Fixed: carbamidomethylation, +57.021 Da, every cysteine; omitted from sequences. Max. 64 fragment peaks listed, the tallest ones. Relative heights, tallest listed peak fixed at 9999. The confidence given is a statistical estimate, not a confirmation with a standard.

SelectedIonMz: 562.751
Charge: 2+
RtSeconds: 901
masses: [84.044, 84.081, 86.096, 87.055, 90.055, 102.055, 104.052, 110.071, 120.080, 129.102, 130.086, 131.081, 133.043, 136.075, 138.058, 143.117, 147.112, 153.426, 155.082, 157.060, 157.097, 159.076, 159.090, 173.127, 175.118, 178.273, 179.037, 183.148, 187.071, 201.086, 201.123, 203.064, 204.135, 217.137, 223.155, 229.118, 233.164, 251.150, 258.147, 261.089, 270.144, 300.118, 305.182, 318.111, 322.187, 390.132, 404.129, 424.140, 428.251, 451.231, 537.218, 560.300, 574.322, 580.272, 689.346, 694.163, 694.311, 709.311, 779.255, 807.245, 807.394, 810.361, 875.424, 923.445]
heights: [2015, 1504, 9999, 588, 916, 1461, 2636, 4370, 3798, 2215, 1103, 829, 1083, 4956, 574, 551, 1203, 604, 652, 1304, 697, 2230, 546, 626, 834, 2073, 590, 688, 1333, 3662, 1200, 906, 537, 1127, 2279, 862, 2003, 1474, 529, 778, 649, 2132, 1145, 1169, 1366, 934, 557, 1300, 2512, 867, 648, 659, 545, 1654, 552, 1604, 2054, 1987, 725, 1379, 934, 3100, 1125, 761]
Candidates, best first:
1. DAMIMEETGK | high, 85%
Molecular formula: C45H77N11O18S2
Theoretical neutral mass: 1123.4889 Da
Share of listed intensity explained: 33%
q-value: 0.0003
Source protein: Proliferation-associated protein 2G4 (PA2G4, Q9UQ80)
Protein positions: 53-62
Organism: Homo sapiens
Precursor neutral mass: 1123.487 Da
Order not shown by the fragments: D1-A2, M5-E7
Fragment assignments: 147.112 is y(1), 204.135 is y(2), 305.182 is y(3), 694.311 is y(6), 807.394 is y(7), 187.071 is b(2), 318.111 is b(3), 129.102 is y(1)-H2O, 130.086 is y(1)-NH3, 159.076 is a(2), 390.132 is internal-MEE, 84.044 is E-H2O immonium, 84.081 is K-NH3 immonium, 86.096 is L/I immonium, 102.055 is E immonium, 104.052 is M immonium

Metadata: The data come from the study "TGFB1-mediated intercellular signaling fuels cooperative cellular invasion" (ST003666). Sample species: Homo sapiens. Experimental condition: material: conditioned medium; strain: leader subpopulation. Digested with trypsin. Fragmentation: HCD; instrument: Thermo Orbitrap Fusion Lumos Tribrid.